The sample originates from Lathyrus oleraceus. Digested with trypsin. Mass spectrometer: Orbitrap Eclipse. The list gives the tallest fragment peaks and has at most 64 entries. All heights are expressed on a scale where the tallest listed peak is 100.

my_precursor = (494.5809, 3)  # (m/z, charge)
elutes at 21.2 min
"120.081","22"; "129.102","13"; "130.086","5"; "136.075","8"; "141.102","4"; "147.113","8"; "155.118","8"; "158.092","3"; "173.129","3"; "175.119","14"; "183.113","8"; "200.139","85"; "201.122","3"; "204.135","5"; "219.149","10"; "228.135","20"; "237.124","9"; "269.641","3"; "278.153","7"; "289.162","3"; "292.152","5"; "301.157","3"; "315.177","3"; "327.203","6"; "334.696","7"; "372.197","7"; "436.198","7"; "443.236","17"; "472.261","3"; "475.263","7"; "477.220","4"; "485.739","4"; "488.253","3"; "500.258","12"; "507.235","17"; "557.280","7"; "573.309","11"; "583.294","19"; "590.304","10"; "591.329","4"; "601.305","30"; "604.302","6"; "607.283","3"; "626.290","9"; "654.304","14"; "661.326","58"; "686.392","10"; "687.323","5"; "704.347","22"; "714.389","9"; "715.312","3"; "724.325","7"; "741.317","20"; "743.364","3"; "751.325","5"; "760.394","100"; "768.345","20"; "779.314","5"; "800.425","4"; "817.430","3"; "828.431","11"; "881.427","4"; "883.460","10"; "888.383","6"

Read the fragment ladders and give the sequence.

The precursor appears at m/z 494.5809 with charge 3+; its neutral mass is 1480.721 Da.

y series read C-terminus first; origin at water plus a proton (19.018):
y1 175.119: +156.101 = R
y2 289.162: +114.043 = N
y3 436.198: +147.036 = M(+15.99)
y4 507.235: +71.037 = A
y5 654.304: +147.069 = F
y6 768.345: +114.041 = N
y7 881.427: +113.082 = L/I
Last y ion to MH+: 600.30 = a stretch of undetermined residues

Stepping through the b ions from the N-terminus, beginning from a proton (1.007):
b? 315.177: +314.170 = a gap that could be K + W
b? 443.236: +128.059 = Q
b? 500.258: +57.022 = G
b? 601.305: +101.047 = T
b? 714.389: +113.084 = L/I
b? 828.431: +114.042 = N

Together the steps give <314.170>QGTLNFAM(ox)NR, with each open stretch written as its mass. Each L may be isoleucine.

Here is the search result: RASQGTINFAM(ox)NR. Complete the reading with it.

The gap of 314.170 is RAS, calculated 314.170.
The whole peptide comes to 1480.720 Da, against 1480.721 measured.

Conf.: confident
Peak assignments:
120.081 F immonium
158.092 b3++
175.119 y1
289.162 y2
292.152 b6-H2O++
301.157 b6++
315.177 b3
372.197 y3-CH4SO
436.198 y3
443.236 b4
472.261 a5
488.253 b9++
500.258 b5
507.235 y4
573.309 a6
583.294 b6-H2O
590.304 y5-CH4SO
601.305 b6
654.304 y5
686.392 a7
704.347 y6-CH4SO
714.389 b7
751.325 y6-NH3
768.345 y6
817.430 y7-CH4SO
828.431 b8
881.427 y7
Another precursor seems to contribute: NIVGENVSR (2+, m/z 494.26): b2 228.135, b3 327.203, y4 475.263, y5 604.302, y6 661.326, y7 760.394